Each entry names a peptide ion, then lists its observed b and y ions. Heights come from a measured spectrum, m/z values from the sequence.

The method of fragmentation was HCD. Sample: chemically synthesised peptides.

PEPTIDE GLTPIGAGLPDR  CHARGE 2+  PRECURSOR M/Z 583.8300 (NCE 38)
m=171.113 i=30 [b2], m=175.119 i=53 [y1], m=272.160 i=12 [b3], m=387.199 i=15 [y3], m=448.253 i=16 [y9^2], m=500.283 i=4 [y4], m=557.304 i=19 [y5], m=628.341 i=14 [y6], m=685.363 i=100 [y7], m=798.447 i=30 [y8],
m=895.500 i=52 [y9], m=996.547 i=6 [y10]

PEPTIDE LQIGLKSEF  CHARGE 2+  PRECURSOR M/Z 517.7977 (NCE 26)
m=166.086 i=12 [y1], m=242.150 i=100 [b2], m=295.129 i=1 [y2], m=340.684 i=1 [y6^2], m=355.234 i=10 [b3], m=370.737 i=1 [b7^2], m=382.161 i=1 [y3], m=397.226 i=1 [y7^2], m=412.255 i=1 [b4], m=435.258 i=3 [b8^2],
m=461.256 i=6 [y8^2], m=510.256 i=9 [y4], m=525.340 i=2 [b5], m=623.340 i=4 [y5], m=653.434 i=1 [b6], m=680.361 i=37 [y6], m=740.466 i=1 [b7], m=793.445 i=70 [y7], m=869.509 i=6 [b8], m=921.504 i=2 [y8]

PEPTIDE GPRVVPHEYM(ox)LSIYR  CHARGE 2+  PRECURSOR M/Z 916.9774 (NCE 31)
m=175.119 i=100 [y1], m=311.183 i=44 [b3], m=509.319 i=49 [b5], m=518.272 i=22 [b9^2], m=538.298 i=17 [y4], m=648.332 i=29 [b11^2], m=743.431 i=23 [b7], m=748.390 i=33 [b13^2], m=872.474 i=68 [b8], m=961.481 i=22 [y7],
m=1324.635 i=63 [y10], m=1522.772 i=23 [y12]

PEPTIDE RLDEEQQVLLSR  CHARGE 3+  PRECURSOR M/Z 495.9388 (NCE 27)
m=175.119 i=5 [y1], m=188.121 i=1 [y3^2], m=244.663 i=5 [y4^2], m=262.151 i=16 [y2], m=270.192 i=4 [b2], m=294.197 i=2 [y5^2], m=322.156 i=7 [b5^2], m=358.227 i=1 [y6^2], m=375.235 i=44 [y3], m=385.219 i=11 [b3],
m=386.185 i=16 [b6^2], m=422.256 i=1 [y7^2], m=450.215 i=15 [b7^2], m=488.319 i=100 [y4], m=499.749 i=6 [b8^2], m=514.262 i=28 [b4], m=587.388 i=55 [y5], m=643.305 i=50 [b5], m=715.446 i=25 [y6], m=771.363 i=27 [b6],
m=843.505 i=2 [y7], m=899.422 i=35 [b7], m=998.490 i=9 [b8], m=1111.574 i=2 [b9]

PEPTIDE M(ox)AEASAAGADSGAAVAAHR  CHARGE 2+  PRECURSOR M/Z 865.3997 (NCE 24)
m=175.119 i=8 [y1], m=219.080 i=17 [b2], m=312.178 i=10 [y2], m=348.122 i=24 [b3], m=383.215 i=14 [y3], m=419.159 i=32 [b4], m=454.252 i=29 [y4], m=506.192 i=8 [b5], m=577.229 i=16 [b6], m=624.358 i=8 [y6],
m=648.266 i=25 [b7], m=691.842 i=16 [y16^2], m=705.287 i=7 [b8], m=752.416 i=21 [y8], m=756.363 i=23 [y17^2], m=776.324 i=10 [b9], m=839.448 i=33 [y9], m=891.351 i=9 [b10], m=954.475 i=32 [y10], m=978.383 i=7 [b11],
m=1025.512 i=18 [y11], m=1082.534 i=100 [y12], m=1153.571 i=70 [y13], m=1177.479 i=6 [b14], m=1224.608 i=31 [y14], m=1276.547 i=9 [b15], m=1311.640 i=34 [y15], m=1347.584 i=7 [b16], m=1382.677 i=35 [y16], m=1555.681 i=10 [b18]

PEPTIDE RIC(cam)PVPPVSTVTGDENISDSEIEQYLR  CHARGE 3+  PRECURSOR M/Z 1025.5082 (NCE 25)
m=175.119 i=10 [y1], m=270.192 i=3 [b2], m=288.203 i=10 [y2], m=362.202 i=4 [b6^2], m=410.729 i=3 [b7^2], m=411.229 i=1 [y6^2], m=430.223 i=4 [b3], m=451.266 i=17 [y3], m=460.263 i=9 [b8^2], m=554.303 i=3 [b10^2],
m=579.325 i=18 [y4], m=603.837 i=3 [b11^2], m=626.344 i=100 [b5], m=654.361 i=15 [b12^2], m=682.871 i=1 [b13^2], m=708.367 i=27 [y5], m=723.397 i=3 [b6], m=733.860 i=1 [y12^2], m=740.385 i=3 [b14^2], m=804.906 i=9 [b15^2],
m=821.452 i=13 [y6], m=861.928 i=15 [b16^2], m=884.405 i=2 [y15^2], m=918.470 i=46 [b17^2], m=934.929 i=5 [y16^2], m=950.494 i=7 [y7], m=961.986 i=6 [b18^2], m=984.463 i=3 [y17^2], m=1006.550 i=5 [b9], m=1019.499 i=6 [b19^2],
m=1037.526 i=13 [y8], m=1063.015 i=2 [b20^2], m=1107.598 i=7 [b10], m=1127.536 i=6 [b21^2], m=1128.037 i=5 [y20^2], m=1152.553 i=15 [y9], m=1176.564 i=2 [y21^2], m=1184.078 i=4 [b22^2], m=1206.666 i=16 [b11], m=1225.090 i=18 [y22^2],
m=1239.585 i=68 [y10], m=1248.600 i=2 [b23^2], m=1307.714 i=8 [b12], m=1312.629 i=2 [b24^2], m=1352.669 i=10 [y11], m=1364.735 i=2 [b13], m=1394.161 i=2 [b25^2], m=1450.703 i=2 [b26^2], m=1466.712 i=11 [y12], m=1479.762 i=4 [b14],
m=1595.755 i=3 [y13], m=1608.805 i=3 [b15], m=1710.782 i=3 [y14], m=1767.803 i=4 [y15], m=1868.851 i=6 [y16]

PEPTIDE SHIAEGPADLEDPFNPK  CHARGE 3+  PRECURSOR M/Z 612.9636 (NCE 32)
m=147.113 i=6 [y1], m=225.098 i=25 [b2], m=244.166 i=35 [y2], m=298.145 i=2 [b6^2], m=301.668 i=17 [y5^2], m=338.182 i=31 [b3], m=346.672 i=16 [b7^2], m=358.208 i=17 [y3], m=382.190 i=6 [b8^2], m=409.219 i=19 [b4],
m=439.704 i=10 [b9^2], m=480.245 i=1 [y8^2], m=496.246 i=1 [b10^2], m=505.277 i=9 [y4], m=538.262 i=28 [b5], m=595.283 i=60 [b6], m=602.330 i=100 [y5], m=618.281 i=1 [b12^2], m=621.804 i=1 [y11^2], m=692.336 i=1 [b7],
m=717.357 i=42 [y6], m=763.373 i=13 [b8], m=846.399 i=37 [y7], m=878.400 i=58 [b9], m=959.483 i=8 [y8], m=991.484 i=8 [b10], m=1074.510 i=8 [y9], m=1120.527 i=2 [b11], m=1145.547 i=2 [y10], m=1235.554 i=3 [b12]

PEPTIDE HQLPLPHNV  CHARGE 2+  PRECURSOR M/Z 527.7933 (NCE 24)
m=118.086 i=1 [y1], m=232.129 i=18 [y2], m=266.125 i=75 [b2], m=338.692 i=3 [y6^2], m=343.703 i=4 [b6^2], m=369.188 i=11 [y3], m=379.209 i=53 [b3], m=412.232 i=65 [b7^2], m=459.264 i=8 [y8^2], m=466.241 i=75 [y4],
m=469.254 i=100 [b8^2], m=476.262 i=2 [b4], m=579.325 i=3 [y5], m=589.346 i=58 [b5], m=676.378 i=74 [y6], m=686.398 i=14 [b6], m=789.462 i=67 [y7], m=823.457 i=19 [b7], m=917.520 i=19 [y8]

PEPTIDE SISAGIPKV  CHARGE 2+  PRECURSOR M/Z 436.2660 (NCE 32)
m=118.086 i=3 [y1], m=201.123 i=19 [b2], m=246.181 i=10 [y2], m=288.155 i=3 [b3], m=343.234 i=100 [y3], m=377.727 i=1 [b8^2], m=416.214 i=1 [b5], m=456.318 i=2 [y4], m=513.340 i=9 [y5], m=584.377 i=6 [y6],
m=671.409 i=38 [y7], m=754.446 i=1 [b8]

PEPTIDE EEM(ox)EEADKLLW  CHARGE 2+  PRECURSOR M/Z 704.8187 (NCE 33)
m=205.097 i=100 [y1], m=259.092 i=17 [b2], m=318.181 i=32 [y2], m=406.128 i=24 [b3], m=535.170 i=7 [b4], m=559.360 i=5 [y4], m=664.213 i=7 [b5], m=674.387 i=5 [y5], m=735.250 i=8 [b6], m=745.424 i=15 [y6],
m=850.277 i=7 [b7], m=874.467 i=13 [y7], m=978.372 i=9 [b8], m=1003.509 i=9 [y8], m=1091.456 i=28 [b9], m=1150.545 i=3 [y9], m=1204.540 i=12 [b10]

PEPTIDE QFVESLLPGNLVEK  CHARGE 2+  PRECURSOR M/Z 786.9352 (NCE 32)
m=147.113 i=3 [y1], m=276.134 i=21 [b2], m=375.203 i=16 [b3], m=378.716 i=1 [y7^2], m=488.308 i=3 [y4], m=504.245 i=3 [b4], m=591.277 i=1 [b5], m=602.351 i=2 [y5], m=659.372 i=5 [y6], m=704.361 i=3 [b6],
m=756.425 i=100 [y7], m=817.445 i=2 [b7], m=869.509 i=27 [y8], m=982.593 i=8 [y9], m=1069.625 i=15 [y10], m=1198.647 i=14 [b11], m=1198.668 i=14 [y11], m=1297.715 i=10 [b12], m=1297.736 i=10 [y12], m=1444.805 i=1 [y13]

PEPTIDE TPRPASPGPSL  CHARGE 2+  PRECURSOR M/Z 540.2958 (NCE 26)
m=132.102 i=3 [y1], m=199.108 i=1 [b2], m=219.134 i=2 [y2], m=305.669 i=1 [b6^2], m=316.187 i=40 [y3], m=354.195 i=2 [b7^2], m=355.209 i=10 [b3], m=373.208 i=6 [y4], m=382.706 i=7 [b8^2], m=431.233 i=17 [b9^2],
m=441.246 i=1 [y9^2], m=470.261 i=88 [y5], m=474.749 i=41 [b10^2], m=489.772 i=5 [y10^2], m=523.299 i=10 [b5], m=557.293 i=7 [y6], m=610.331 i=100 [b6], m=707.383 i=2 [b7], m=725.383 i=5 [y8], m=764.405 i=65 [b8],
m=881.484 i=2 [y9], m=948.490 i=6 [b10], m=978.537 i=1 [y10]

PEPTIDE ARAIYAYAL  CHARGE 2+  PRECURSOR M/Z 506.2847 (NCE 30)
m=132.102 i=35 [y1], m=203.139 i=39 [y2], m=323.687 i=5 [b6^2], m=405.219 i=4 [b7^2], m=412.267 i=5 [b4], m=575.330 i=8 [b5], m=646.367 i=68 [b6], m=809.430 i=100 [b7], m=880.468 i=36 [b8]